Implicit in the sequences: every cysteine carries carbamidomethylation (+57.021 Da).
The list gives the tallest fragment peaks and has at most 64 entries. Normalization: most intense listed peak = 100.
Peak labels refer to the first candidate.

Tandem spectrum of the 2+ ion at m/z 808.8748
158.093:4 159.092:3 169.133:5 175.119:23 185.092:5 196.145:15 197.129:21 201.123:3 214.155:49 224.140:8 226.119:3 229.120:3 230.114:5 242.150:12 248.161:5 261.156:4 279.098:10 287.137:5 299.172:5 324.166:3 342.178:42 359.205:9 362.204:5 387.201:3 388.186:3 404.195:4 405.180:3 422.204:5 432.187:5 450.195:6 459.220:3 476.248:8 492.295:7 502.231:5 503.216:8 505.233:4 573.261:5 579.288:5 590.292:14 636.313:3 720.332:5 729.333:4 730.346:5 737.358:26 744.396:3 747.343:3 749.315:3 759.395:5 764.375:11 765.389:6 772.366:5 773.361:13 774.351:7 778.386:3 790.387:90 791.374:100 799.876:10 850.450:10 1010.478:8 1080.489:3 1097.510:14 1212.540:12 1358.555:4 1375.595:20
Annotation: y2 +TK = 248.161; y3 +N = 362.204; y4 +N = 476.248; y5 +N = 590.292; y6 +F = 737.358; y7 +I = 850.450; y8 +C = 1010.478; y9 +S = 1097.510; y10 +D = 1212.540; y11 +Y = 1375.595; b2 +QI = 242.150; y4-NH3 = 459.220; y5-NH3 = 573.261; y6-NH3 = 720.332; y9-NH3 = 1080.489; y11-NH3 = 1358.555; b2-H2O = 224.140; b3-H2O = 387.201; b3-NH3 = 388.186; b4-H2O = 502.231; b4-NH3 = 503.216; a2 = 214.155; precursor-H2O++ = 799.876
Interpretation: QIYDSCIFNNNTK
Confidence in the match: very high
PTMs: only the fixed ones; Chemical formula: C69H105N19O24S; Calculated monoisotopic mass: 1615.7301 Da; Matched intensity: 34%; Backbone bonds with an ion: 10 of 12; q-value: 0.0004; Source protein: Zinc transporter ZIP13 homolog (A0A8R1WHQ2); Protein positions: 171-183; Order not fixed by the main ion series: Q1-I2, T12-K13

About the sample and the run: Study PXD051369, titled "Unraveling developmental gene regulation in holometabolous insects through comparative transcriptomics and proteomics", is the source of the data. Material from Bombyx mori was analysed. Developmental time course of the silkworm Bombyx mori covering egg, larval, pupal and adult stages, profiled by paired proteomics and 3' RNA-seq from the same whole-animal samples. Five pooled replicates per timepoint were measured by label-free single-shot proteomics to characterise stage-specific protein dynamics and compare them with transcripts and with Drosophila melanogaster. Cryo-milled whole animals lysed in LDS/DTT, short NuPAGE gel run, in-gel trypsin digestion, C18 StageTips; 50 cm C18 nanoLC, Orbitrap Exploris 480, positive mode, top-20 DDA; MaxQuant LFQ. Experimental condition: material: whole animal; time: pupa, day 3 post-pupation; stage: pupa. Digestion protease: trypsin. Setup: Orbitrap Exploris 480, HCD.